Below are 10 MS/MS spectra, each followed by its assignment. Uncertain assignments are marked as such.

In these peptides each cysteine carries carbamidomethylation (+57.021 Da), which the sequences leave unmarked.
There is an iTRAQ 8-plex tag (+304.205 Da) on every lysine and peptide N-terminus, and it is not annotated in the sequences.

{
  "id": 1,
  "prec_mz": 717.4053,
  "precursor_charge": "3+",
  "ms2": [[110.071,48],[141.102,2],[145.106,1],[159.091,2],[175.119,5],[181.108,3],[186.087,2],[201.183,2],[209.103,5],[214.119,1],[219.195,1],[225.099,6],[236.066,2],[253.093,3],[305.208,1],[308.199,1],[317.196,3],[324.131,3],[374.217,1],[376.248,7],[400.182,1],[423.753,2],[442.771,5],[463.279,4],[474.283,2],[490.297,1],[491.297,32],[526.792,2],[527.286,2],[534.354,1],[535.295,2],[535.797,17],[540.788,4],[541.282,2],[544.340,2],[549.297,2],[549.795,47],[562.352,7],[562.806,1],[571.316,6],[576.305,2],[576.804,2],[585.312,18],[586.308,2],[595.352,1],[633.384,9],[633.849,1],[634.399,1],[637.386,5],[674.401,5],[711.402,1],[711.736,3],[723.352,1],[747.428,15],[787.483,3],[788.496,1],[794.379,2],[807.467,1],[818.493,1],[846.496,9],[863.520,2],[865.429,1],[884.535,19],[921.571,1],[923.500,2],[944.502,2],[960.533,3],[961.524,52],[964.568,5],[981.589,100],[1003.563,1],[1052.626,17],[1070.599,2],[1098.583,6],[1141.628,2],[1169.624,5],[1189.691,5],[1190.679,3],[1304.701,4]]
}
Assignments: 175.119 y1 +R, 474.283 y3 +WL, 674.401 y5 +SI, 787.483 y6 +L, 884.535 y7 +P, 442.771 y7²⁺, 981.589 y8 +P, 491.297 y8²⁺, 1052.626 y9 +A, 1189.691 y10 +H, 595.352 y10²⁺, 1304.701 y11 +D, 376.248 b1 +A, 463.279 b2 +S, 562.352 b3 +V, 633.384 b4 +A, 747.428 b5 +N, 846.496 b6 +V, 961.524 b7 +D, 1098.583 b8 +H, 549.795 b8²⁺, 1169.624 b9 +A, 585.312 b9²⁺, 633.849 b10²⁺ +P, 964.568 y8-NH3, 544.340 b3-H2O, 944.502 b7-NH3, 540.788 b8-H2O²⁺, 541.282 b8-NH3²⁺, 576.305 b9-H2O²⁺, 576.804 b9-NH3²⁺, 923.500 b15-NH3²⁺, 534.354 a3, 1141.628 a9, 711.402 precursor-H2O³⁺, 711.736 precursor-NH3³⁺, 181.108 int HA-CO, 186.087 int AN, 209.103 int HA, 214.119 int NV, 225.099 int DH-CO, 253.093 int DH, 308.199 int PPL, 324.131 int DHA, 400.182 int ANVD, 110.071 immonium H, 159.091 immonium W
Top hit: ASVANVDHAPPLSIWLR
Reliability: almost certain
Also possible: -
Stretches of unproven order: S13-I14, W15-L16

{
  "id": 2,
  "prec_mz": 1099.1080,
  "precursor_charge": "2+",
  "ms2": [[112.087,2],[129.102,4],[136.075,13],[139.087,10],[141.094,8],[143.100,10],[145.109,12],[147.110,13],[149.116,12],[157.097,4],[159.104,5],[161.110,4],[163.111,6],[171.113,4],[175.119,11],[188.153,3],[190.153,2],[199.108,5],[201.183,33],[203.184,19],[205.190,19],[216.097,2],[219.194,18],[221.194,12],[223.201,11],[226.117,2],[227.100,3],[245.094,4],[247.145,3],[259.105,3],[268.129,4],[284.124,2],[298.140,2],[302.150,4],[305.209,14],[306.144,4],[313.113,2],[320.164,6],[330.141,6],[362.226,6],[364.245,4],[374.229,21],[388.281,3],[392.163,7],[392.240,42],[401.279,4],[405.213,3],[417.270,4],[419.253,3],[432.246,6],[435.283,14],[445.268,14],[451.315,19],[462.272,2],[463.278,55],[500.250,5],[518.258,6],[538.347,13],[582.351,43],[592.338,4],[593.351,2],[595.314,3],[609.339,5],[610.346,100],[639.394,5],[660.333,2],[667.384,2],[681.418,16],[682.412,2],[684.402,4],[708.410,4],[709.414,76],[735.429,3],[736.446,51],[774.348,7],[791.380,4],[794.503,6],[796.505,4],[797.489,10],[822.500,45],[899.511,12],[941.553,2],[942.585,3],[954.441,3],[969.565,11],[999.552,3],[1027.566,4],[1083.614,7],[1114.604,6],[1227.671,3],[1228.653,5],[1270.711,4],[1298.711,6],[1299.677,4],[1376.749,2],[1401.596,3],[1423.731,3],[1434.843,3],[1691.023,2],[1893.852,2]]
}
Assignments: 451.315 y1 +K, 538.347 y2 +S, 639.394 y3 +T, 736.446 y4 +P, 899.511 y5 +Y, 1027.566 y7 +GA, 1114.604 y8 +S, 1228.653 y9 +N, 392.240 b1 +S, 463.278 b2 +A, 610.346 b3 +F, 709.414 b4 +V, 822.500 b5 +L, 969.565 b6 +F, 1083.614 b7 +N, 1227.671 b9 +SG, 1298.711 b10 +A, 445.268 b2-H2O, 592.338 b3-H2O, 364.245 a1, 435.283 a2, 582.351 a3, 681.418 a4, 794.503 a5, 171.113 int PT-CO, 199.108 int PT, 216.097 int SGA, 247.145 int FV, 330.141 int NSGA, 136.075 immonium Y, 305.209 cleaved tag
Top hit: SAFVLFNSGAYPTSK
Reliability: almost certain
Also possible: -
Stretches of unproven order: none

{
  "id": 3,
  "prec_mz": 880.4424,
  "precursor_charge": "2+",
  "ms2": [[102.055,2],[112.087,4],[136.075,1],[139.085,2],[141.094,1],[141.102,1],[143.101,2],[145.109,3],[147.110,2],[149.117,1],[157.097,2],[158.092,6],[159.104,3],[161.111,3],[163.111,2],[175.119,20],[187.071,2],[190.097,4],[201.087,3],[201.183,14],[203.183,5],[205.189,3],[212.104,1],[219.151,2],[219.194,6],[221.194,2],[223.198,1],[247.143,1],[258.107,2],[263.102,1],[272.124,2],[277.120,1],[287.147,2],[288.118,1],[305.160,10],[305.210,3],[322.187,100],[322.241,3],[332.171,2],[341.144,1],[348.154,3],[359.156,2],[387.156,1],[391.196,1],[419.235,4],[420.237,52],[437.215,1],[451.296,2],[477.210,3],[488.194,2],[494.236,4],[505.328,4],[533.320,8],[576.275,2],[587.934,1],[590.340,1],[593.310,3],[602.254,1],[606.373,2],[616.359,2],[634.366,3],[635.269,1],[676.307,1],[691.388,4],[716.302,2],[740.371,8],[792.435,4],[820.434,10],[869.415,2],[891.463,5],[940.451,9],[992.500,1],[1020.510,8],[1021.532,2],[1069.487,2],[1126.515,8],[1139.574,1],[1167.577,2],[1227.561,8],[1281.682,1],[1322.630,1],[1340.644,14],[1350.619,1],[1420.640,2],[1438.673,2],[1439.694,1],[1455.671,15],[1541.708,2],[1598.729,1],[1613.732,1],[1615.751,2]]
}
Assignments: 175.119 y1 +R, 322.187 y2 +F, 437.215 y3 +D, 494.236 y4 +G, 593.310 y5 +V, 740.371 y6 +F, 869.415 y7 +E, 940.451 y8 +A, 1069.487 y9 +E, 1126.515 y10 +G, 1227.561 y11 +T, 1340.644 y12 +L, 420.237 b1 +D, 533.320 b2 +L, 634.366 b3 +T, 691.388 b4 +G, 820.434 b5 +E, 891.463 b6 +A, 1020.510 b7 +E, 1167.577 b8 +F, 1438.673 b11 +VGD, 158.092 y1-NH3, 305.160 y2-NH3, 477.210 y4-NH3, 576.275 y5-NH3, 1322.630 y12-H2O, 616.359 b3-H2O, 505.328 a2, 606.373 a3, 792.435 a5, 157.097 int VG, 187.071 int GE, 201.087 int EA, 247.143 int FV, 258.107 int GEA, 263.102 int DF, 272.124 int VGD, 277.120 int EF, 288.118 int TGE, 348.154 int AEF, 359.156 int TGEA, 102.055 immonium E, 112.087 immonium R-NH3, 305.210 cleaved tag
Top hit: DLTGEAEFVGDFR
Reliability: almost certain
Also possible: -
Stretches of unproven order: none

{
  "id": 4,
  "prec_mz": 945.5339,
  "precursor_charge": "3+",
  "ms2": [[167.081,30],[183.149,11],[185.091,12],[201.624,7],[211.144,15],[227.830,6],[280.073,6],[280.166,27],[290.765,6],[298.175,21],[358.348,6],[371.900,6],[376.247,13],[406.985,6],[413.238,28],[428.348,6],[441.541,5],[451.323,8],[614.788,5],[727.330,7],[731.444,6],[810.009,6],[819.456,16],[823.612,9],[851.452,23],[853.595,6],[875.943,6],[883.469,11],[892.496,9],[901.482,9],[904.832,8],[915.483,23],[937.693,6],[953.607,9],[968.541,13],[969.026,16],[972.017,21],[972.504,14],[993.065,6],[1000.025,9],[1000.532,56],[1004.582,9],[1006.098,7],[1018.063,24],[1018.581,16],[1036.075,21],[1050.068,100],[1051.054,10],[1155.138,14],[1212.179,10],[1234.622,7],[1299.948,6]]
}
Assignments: 413.238 y4, 376.247 b1 +A, 892.496 b6, 851.452 b13²⁺, 915.483 b14²⁺ +Q, 972.017 b15²⁺ +L, 1000.532 b16²⁺ +G, 1050.068 b17²⁺ +V, 1155.138 b19²⁺ +PI, 211.144 y2-H2O, 298.175 y3-H2O, 167.081 int PS-H2O, 185.091 int PS
Top hit: AAQM(ox)GILALM(ox)VHEQLGVPIIPSLP
Reliability: highly likely
Also possible: -
Stretches of unproven order: A2-I6, L7-E13, P18-I19, P21-P24

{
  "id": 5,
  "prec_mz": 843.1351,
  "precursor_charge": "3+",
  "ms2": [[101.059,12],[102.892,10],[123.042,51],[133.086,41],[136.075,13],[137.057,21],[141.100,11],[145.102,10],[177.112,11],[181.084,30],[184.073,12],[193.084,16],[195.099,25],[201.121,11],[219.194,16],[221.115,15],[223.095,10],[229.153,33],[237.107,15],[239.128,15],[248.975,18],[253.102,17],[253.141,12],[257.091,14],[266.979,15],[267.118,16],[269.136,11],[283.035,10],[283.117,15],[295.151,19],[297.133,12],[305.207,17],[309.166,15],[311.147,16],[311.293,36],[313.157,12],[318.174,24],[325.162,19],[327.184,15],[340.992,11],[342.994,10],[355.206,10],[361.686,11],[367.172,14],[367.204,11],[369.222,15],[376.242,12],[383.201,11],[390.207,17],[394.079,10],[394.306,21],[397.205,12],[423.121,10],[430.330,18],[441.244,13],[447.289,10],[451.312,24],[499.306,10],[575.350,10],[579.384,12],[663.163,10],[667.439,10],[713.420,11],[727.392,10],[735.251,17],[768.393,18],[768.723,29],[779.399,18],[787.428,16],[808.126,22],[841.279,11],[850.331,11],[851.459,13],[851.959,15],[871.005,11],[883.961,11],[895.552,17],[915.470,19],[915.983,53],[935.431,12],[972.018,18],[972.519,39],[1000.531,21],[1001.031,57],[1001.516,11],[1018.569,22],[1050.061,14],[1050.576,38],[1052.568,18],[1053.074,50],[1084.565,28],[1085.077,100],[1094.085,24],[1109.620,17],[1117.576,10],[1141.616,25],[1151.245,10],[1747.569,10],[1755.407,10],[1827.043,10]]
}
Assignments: 229.153 y2 +LP, 447.289 b2 +AA, 575.350 b3 +Q, 779.399 b5 +M(ox)G, 851.459 b13²⁺, 915.470 b14²⁺ +Q, 972.018 b15²⁺ +L, 1000.531 b16²⁺ +G, 1050.061 b17²⁺ +V, 1084.565 b18-H2O²⁺, 1085.077 b18-NH3²⁺, 1141.616 b19-NH3²⁺, 851.959 b13²⁺ iso1, 972.519 b15²⁺ iso1
Top hit: AAQM(ox)GILALM(ox)VHEQLGVSLLP
Reliability: less likely
Also possible: AAQM(ox)GILALM(ox)VHEQLGVSLIP - less likely; AAQM(ox)GILALM(ox)VHEQLGVSIIP - less likely; AAQM(ox)GILALM(ox)VHEQLGVSILP - less likely

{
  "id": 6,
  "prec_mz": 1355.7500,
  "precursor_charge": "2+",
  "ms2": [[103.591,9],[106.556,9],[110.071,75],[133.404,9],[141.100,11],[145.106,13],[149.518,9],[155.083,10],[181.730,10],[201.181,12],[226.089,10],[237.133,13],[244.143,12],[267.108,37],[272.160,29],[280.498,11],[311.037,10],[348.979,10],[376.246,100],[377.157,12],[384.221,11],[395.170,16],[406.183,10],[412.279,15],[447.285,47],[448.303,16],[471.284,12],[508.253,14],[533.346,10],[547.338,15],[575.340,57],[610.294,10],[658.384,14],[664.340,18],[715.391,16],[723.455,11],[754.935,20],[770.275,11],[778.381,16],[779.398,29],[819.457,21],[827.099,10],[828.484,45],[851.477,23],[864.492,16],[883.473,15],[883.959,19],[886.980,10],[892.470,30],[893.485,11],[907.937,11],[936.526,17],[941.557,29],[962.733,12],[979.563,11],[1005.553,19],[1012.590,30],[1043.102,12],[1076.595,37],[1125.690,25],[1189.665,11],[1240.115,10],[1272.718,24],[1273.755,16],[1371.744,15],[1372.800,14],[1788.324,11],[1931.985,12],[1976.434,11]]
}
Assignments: 272.160 y3 +PGV, 376.246 b1 +A, 447.285 b2 +A, 575.340 b3 +Q, 779.398 b5 +M(ox)G, 892.470 b6 +I, 1005.553 b7 +L, 1076.595 b8 +A, 1189.665 b9 +L, 828.484 b6-CH4SO, 941.557 b7-CH4SO, 1125.690 b9-CH4SO, 1272.718 b10-CH4SO, 547.338 a3, 384.221 int LGVN, 110.071 immonium H
Top hit: AAQM(ox)GILALM(ox)VHEQLGVNILPGV
Reliability: highly likely
Also possible: -
Stretches of unproven order: M4-G5, M10-L20, P21-V23

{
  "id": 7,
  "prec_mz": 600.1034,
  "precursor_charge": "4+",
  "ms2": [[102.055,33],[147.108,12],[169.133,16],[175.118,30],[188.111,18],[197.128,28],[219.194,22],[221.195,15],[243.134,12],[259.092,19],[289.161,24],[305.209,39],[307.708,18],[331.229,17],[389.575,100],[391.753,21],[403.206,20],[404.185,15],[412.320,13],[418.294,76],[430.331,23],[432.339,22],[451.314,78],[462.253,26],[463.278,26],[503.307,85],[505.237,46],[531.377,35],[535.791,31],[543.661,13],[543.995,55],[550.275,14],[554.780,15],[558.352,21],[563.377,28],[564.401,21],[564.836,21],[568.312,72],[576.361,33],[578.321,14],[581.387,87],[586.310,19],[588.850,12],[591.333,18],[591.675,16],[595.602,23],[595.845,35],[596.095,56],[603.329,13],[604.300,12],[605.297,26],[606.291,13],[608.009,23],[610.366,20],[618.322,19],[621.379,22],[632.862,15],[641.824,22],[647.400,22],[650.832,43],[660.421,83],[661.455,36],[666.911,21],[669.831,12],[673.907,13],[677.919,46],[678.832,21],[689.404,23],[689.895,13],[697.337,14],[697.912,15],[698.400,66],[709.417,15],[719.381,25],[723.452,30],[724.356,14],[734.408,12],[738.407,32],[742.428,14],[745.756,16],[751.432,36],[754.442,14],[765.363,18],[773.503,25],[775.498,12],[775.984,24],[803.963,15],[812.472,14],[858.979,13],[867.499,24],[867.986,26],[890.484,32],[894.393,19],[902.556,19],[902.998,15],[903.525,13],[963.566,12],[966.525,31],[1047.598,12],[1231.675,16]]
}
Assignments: 175.118 y1 +R, 391.753 y6²⁺, 389.575 y9³⁺ +LRD, 697.912 y11²⁺ +LD, 754.442 y12²⁺ +L, 503.307 y12³⁺, 608.009 y15³⁺ +AQD, 463.278 b2 +GT, 576.361 b3 +L, 647.400 b4 +A, 890.484 b6 +QD, 1231.675 b9 +LLD, 591.333 b13³⁺, 632.862 y10-NH3²⁺, 689.404 y11-NH3²⁺, 902.998 y15-NH3²⁺, 558.352 b3-H2O, 742.428 b11-NH3²⁺, 595.602 precursor-H2O⁴⁺, 595.845 precursor-NH3⁴⁺, 305.209 cleaved tag, 596.095 precursor-NH3⁴⁺ iso1
Top hit: GTLAQDLLDLRDRLPQLR
Reliability: more likely than not
Also possible: -

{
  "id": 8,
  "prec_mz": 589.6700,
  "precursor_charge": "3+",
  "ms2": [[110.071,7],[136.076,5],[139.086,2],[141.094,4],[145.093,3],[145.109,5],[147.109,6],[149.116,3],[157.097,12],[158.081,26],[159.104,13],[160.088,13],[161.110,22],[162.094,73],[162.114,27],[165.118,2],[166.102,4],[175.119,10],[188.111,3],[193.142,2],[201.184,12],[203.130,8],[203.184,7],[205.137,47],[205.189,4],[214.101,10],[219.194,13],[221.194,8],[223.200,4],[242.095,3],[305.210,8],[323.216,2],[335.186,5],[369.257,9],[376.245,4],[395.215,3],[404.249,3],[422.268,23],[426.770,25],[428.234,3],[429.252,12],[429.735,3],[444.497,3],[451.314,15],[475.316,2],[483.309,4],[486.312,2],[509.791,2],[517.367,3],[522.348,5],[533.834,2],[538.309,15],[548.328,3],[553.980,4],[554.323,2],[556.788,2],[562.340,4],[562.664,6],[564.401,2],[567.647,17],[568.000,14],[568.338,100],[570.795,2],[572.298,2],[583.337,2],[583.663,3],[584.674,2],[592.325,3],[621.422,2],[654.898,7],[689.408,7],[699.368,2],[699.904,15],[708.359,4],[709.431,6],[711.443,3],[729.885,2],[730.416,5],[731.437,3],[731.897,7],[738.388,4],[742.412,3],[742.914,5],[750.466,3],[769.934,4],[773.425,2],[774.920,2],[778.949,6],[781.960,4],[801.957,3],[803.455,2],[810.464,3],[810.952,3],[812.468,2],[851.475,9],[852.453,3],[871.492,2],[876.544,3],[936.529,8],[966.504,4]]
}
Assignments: 175.119 y1 +R, 369.257 b1²⁺ +K, 426.770 b2²⁺ +D, 483.309 b3²⁺ +L, 533.834 b4²⁺ +T, 654.898 b6²⁺ +LE, 395.215 y3-CH4SO, 738.388 y6-CH4SO, 568.338 precursor-CH4SO³⁺, 583.663 precursor-H2O³⁺, 110.071 immonium H, 305.210 cleaved tag
Top hit: KDLTLEHM(ox)R
Reliability: less likely
Also possible: -

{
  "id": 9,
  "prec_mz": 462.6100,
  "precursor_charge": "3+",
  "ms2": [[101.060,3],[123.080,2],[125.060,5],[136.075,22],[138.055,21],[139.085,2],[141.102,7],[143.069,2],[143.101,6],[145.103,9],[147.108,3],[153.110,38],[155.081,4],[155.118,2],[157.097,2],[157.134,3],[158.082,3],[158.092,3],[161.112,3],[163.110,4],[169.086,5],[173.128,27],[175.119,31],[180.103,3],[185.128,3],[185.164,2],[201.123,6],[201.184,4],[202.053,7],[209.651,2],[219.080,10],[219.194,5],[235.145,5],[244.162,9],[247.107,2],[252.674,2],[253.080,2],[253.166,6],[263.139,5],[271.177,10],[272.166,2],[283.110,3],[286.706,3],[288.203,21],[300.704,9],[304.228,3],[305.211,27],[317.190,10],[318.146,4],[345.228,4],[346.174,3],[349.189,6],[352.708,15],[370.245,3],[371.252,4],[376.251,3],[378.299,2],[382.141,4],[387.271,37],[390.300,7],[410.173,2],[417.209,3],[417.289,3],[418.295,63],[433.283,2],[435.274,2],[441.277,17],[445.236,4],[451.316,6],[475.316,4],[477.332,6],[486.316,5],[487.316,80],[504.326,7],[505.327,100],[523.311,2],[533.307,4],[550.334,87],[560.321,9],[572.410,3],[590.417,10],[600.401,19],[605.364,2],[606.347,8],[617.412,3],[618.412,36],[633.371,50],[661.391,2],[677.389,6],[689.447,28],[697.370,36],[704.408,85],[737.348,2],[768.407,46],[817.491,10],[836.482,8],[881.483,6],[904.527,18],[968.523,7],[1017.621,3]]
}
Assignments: no assignments
Top hit: not identified

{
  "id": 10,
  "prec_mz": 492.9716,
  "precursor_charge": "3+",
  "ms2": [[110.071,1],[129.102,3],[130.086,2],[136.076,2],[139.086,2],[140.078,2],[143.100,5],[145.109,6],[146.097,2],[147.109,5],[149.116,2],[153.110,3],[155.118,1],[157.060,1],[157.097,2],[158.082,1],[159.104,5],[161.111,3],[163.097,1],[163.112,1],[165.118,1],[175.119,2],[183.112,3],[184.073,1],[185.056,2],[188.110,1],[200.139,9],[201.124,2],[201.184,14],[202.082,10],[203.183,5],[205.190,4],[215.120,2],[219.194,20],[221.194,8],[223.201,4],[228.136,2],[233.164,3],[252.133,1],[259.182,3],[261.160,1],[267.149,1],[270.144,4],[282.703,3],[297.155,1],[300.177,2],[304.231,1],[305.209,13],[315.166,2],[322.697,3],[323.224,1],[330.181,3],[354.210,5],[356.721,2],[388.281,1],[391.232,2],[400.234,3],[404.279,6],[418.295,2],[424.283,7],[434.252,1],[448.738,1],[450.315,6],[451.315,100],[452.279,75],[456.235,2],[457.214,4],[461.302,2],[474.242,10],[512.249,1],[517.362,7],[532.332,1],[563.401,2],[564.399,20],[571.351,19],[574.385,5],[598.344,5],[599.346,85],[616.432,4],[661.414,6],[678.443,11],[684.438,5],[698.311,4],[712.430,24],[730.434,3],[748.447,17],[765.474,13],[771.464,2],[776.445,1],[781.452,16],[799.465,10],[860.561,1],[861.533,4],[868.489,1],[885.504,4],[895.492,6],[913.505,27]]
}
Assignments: 451.315 y1 +K, 564.399 y2 +I, 282.703 y2²⁺, 678.443 y3 +N, 765.474 y4 +S, 452.279 b1 +F, 599.346 b2 +F, 712.430 b3 +L, 799.465 b4 +S, 913.505 b5 +N, 661.414 y3-NH3, 748.447 y4-NH3, 861.533 y5-NH3, 781.452 b4-H2O, 895.492 b5-H2O, 424.283 a1, 571.351 a2, 684.438 a3, 771.464 a4, 885.504 a5, 183.112 int LS-H2O, 201.124 int LS, 202.082 int SN, 233.164 int FL-CO, 261.160 int FL, 297.155 int LSN-H2O, 315.166 int LSN, 305.209 cleaved tag
Top hit: FFLSNIK
Reliability: highly likely
Also possible: -
Stretches of unproven order: none

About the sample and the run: Sample species: Phaeodactylum tricornutum. Cleavage enzyme: trypsin. The instrument in this experiment was LTQ Orbitrap Velos.